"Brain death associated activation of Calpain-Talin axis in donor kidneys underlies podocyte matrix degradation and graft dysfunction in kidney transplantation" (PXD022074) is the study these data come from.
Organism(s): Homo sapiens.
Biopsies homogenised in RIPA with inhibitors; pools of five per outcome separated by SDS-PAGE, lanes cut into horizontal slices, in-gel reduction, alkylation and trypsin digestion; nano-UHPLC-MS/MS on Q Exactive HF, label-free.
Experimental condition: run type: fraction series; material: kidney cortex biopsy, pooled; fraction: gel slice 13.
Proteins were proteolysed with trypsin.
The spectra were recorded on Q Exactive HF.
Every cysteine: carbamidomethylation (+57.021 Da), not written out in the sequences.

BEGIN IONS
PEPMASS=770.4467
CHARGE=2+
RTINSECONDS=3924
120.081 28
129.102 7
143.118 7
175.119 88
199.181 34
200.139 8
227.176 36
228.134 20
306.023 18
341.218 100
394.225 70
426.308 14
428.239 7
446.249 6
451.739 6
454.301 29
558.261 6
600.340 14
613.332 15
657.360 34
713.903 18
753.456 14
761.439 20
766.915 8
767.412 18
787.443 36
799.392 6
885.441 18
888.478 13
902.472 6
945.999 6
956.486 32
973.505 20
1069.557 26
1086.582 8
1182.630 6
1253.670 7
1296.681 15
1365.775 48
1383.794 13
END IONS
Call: no reliable match